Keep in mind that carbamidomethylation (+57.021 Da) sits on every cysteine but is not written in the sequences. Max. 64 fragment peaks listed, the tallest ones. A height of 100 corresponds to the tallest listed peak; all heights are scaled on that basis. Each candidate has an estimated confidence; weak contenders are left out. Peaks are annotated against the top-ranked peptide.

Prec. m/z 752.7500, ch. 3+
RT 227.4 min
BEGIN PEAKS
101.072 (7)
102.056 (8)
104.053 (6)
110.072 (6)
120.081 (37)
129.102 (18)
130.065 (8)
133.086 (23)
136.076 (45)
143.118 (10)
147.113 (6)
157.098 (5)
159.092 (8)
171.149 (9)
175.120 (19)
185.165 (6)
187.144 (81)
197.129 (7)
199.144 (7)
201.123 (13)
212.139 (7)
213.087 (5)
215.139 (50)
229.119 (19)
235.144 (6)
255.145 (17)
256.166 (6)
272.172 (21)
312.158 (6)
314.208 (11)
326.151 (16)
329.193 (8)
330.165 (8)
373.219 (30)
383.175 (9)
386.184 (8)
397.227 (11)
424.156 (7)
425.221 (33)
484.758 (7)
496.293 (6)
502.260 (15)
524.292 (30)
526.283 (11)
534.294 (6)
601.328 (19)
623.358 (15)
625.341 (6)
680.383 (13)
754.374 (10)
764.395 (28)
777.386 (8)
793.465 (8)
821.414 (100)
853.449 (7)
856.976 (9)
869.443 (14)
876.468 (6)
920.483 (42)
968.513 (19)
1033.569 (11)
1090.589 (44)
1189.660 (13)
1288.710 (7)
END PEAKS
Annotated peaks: 175.120 y1 | 272.172 y2 | 373.219 y3 | 502.260 y4 | 601.328 y5 | 764.395 y6 | 821.414 y7 | 920.483 y8 | 1033.569 y9 | 1090.589 y10 | 1189.660 y11 | 856.976 y16 2+ | 215.139 b2 | 314.208 b3 | 869.443 b8 | 968.513 b9 | 255.145 y2-NH3 | 197.129 b2-H2O | 526.283 b5-H2O | 187.144 a2 | 129.102 internal-VG-CO | 157.098 internal-VG | 171.149 internal-VV-CO | 199.144 internal-VV | 201.123 internal-VE-CO | 229.119 internal-VE | 256.166 internal-VVG | 312.158 internal-VET-H2O | 326.151 internal-PPM | 330.165 internal-VET | 425.221 internal-PPMV | 524.292 internal-PPMVV | 623.358 internal-PPMVVV | 102.056 E immonium | 104.053 M immonium | 136.076 Y immonium
Match: TIVETPPMVVVGIVGYVETPR (prob. 99%)
Modifications: none
Molecular formula: C103H170N24O30S
Precursor error: +2.1 ppm
Bonds covered: 16 of 20
Taxon: Homo sapiens
Measured neutral mass: 2255.228 Da
Residues whose order the peaks leave open: T1-I2, E4-T5, P6-M8

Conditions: Source species: Homo sapiens. Fragmentation technique: HCD.